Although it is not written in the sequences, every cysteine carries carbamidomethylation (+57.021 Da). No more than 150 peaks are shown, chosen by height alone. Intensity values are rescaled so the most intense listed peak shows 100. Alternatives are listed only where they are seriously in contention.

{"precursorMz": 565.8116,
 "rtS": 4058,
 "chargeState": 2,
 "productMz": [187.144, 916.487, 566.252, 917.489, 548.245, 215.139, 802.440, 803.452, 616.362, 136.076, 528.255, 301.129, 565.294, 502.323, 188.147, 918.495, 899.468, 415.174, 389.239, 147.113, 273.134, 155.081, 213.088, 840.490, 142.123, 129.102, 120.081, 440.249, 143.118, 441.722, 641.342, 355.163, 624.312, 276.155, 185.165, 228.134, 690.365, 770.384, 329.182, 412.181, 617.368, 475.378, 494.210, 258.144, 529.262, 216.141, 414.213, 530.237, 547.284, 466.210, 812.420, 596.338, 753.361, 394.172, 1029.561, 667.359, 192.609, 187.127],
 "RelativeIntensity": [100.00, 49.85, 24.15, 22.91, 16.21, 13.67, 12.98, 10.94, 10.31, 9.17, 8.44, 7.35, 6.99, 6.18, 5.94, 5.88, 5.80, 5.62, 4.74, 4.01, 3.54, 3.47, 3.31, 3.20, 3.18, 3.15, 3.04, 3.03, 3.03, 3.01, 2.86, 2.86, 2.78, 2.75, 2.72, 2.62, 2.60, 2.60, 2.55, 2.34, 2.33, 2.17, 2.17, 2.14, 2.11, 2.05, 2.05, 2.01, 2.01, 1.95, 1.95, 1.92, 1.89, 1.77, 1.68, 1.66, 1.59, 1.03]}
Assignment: TINWNLLEK
Probability correct: 0.99
Competing matches: none found
Modifications: none | Bond coverage: 7 of 8 | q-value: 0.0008 | From protein: Protein kinase C delta type (Prkcd, P09215) | Position in protein: 603-611 | Order not shown by the fragments: T1-I2
What each peak is: {"129.102": "y1-H2O", "147.113": "y1", "187.144": "a2", "188.147": "a2 iso1", "215.139": "b2", "216.141": "b2 iso1", "228.134": "int IN", "258.144": "y2-H2O", "273.134": "int NW-CO", "276.155": "y2", "301.129": "int NW", "329.182": "b3", "389.239": "y3", "414.213": "int INW", "415.174": "int NWN", "502.323": "y4", "528.255": "int INWN", "529.262": "int INWN iso1", "616.362": "y5", "617.368": "y5 iso1", "802.440": "y6", "899.468": "y7-NH3", "916.487": "y7", "917.489": "y7 iso1", "918.495": "y7 iso2"}

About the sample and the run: The sample originates from Rattus norvegicus. The study profiles the proteins in two decellularized rat-derived scaffolds to judge their capacity to induce vascular regeneration as vascular grafts. It compares a decellularized polycaprolactone fiber skeleton reinforced biotube with decellularized thoracic artery using label-free proteomics. Protein cleavage by trypsin. Instrument: Orbitrap Fusion, HCD.